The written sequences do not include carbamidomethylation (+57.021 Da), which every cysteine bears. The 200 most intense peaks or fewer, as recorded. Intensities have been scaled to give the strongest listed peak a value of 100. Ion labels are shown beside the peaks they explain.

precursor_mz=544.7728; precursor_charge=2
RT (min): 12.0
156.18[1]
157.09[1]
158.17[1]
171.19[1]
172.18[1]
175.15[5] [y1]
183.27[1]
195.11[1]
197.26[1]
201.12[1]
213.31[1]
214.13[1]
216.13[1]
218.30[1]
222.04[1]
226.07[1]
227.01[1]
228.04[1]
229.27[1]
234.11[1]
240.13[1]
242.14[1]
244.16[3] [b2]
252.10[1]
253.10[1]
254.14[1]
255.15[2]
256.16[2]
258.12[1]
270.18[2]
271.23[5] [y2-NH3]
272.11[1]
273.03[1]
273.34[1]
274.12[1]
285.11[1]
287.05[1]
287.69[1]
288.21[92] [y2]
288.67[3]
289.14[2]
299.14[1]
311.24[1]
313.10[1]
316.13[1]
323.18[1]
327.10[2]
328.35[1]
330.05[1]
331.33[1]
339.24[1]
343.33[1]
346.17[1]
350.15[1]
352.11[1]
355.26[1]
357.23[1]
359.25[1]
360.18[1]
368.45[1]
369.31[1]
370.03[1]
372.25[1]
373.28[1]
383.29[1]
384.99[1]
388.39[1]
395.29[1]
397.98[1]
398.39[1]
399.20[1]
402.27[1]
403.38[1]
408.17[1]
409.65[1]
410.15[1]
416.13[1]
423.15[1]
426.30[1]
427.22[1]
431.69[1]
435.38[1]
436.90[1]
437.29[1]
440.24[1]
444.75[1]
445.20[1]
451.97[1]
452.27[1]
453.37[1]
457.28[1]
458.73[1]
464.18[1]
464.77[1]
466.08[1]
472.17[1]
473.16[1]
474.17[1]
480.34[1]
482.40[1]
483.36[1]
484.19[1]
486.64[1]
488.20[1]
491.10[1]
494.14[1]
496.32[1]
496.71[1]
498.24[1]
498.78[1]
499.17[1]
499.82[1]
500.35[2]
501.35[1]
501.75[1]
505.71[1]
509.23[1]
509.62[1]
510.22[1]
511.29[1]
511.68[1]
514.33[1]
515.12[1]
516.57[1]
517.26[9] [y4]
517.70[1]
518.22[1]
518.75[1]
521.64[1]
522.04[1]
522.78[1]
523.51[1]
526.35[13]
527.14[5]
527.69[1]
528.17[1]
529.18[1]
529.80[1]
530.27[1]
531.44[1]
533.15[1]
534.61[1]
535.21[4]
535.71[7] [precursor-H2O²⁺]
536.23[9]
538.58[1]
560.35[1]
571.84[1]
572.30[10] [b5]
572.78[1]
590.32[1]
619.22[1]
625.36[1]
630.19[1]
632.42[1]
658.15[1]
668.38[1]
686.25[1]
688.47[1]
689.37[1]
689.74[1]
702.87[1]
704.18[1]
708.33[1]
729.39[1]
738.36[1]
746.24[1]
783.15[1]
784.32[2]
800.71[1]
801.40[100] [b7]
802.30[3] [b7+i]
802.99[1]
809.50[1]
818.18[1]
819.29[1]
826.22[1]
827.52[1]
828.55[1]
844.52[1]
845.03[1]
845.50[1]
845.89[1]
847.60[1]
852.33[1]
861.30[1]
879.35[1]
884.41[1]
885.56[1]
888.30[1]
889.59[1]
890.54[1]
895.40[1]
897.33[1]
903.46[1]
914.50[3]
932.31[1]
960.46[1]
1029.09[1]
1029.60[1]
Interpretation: RSVNDNDIR
Confidence in the match: 99%
Precursor error: -5.5 ppm
Share of listed intensity explained: 62%
Bonds covered: 4 of 8
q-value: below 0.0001
From protein: Cell division cycle protein 48 (AB1Y20_016926, A0AB34ICJ4)
Location: 720-728
Observed mass: 1087.531 Da
Order not shown by the fragments: R1-S2, V3-D5, N6-D7

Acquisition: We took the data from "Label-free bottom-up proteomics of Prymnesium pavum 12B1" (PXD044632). Sample from Prymnesium parvum. Experimental condition: strain: 12B1; material: lyophilized cell pellet; extract: tryptic peptides (urea/SDS lysate). Protease used: trypsin. The mass spectrometer used was Orbitrap Fusion, with CID as the fragmentation method. Fragment m/z values are accurate only to about 0.5.